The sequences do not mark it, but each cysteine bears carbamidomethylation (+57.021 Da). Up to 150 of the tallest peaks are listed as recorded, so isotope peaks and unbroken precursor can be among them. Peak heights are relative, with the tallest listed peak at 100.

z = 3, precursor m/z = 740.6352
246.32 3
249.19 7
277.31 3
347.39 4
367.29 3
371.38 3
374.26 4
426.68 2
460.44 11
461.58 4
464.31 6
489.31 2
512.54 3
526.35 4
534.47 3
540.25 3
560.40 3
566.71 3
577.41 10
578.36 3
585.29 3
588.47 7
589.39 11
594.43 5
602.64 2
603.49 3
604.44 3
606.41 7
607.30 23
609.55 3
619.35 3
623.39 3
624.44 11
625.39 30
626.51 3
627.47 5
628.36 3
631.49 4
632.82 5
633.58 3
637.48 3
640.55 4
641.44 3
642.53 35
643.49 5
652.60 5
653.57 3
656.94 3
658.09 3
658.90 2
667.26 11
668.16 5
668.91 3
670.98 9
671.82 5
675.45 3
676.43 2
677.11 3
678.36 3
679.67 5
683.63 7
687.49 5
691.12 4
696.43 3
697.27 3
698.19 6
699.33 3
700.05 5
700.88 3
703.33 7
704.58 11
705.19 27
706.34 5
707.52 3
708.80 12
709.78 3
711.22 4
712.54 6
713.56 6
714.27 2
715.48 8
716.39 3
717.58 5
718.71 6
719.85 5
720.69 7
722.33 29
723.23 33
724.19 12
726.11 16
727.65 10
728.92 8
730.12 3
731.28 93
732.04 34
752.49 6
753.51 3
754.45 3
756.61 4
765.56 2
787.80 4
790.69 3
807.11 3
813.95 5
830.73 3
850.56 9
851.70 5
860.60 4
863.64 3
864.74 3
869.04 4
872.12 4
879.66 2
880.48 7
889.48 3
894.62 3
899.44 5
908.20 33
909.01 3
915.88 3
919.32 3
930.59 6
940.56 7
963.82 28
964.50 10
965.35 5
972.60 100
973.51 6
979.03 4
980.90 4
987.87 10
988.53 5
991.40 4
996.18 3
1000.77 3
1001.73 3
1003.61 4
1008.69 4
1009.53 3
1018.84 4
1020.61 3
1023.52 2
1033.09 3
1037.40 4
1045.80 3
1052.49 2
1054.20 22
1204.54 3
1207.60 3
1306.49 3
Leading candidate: IYEGMM(ox)HSSCQQEMMDVK (fairly confident, 90%); IYEGM(ox)MHSSCQQEMMDVK (doubtful, 10%)
Formula: C89H142N24O32S5
Theoretical neutral mass: 2218.8826 Da
Precursor error: +0.5 ppm
Matched intensity: 31%
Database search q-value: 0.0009
Species: Mus musculus
Measured neutral mass: 2218.884 Da
Stretches of unproven order: G4-S9, C10-Q11, Q12-D16, V17-K18
Peak assignments (first sequence): 670.98 -> b11++ | 723.23 -> b6-H2O | 724.19 -> b6-H2O isotope | 731.28 -> y12-H2O++ | 880.48 -> y7 | 908.20 -> y15++ | 963.82 -> y16-NH3++ or y16-H2O++ | 972.60 -> y16++ | 987.87 -> b16++ | 1052.49 -> b9 | 1054.20 -> y17++

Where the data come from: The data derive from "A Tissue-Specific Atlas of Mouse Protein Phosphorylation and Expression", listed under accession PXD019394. Origin (species): Mus musculus. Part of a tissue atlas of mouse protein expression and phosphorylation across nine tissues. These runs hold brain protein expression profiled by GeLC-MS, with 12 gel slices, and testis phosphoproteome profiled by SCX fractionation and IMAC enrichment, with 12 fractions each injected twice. Conditions of this sample: run type: fraction series; material: brain; extract: whole proteome, in-gel tryptic digest; fraction: 11. The enzyme used for digestion was trypsin. The mass spectrometer used was LTQ Orbitrap, with CID as the fragmentation method. Fragment tolerance: 0.5 m/z.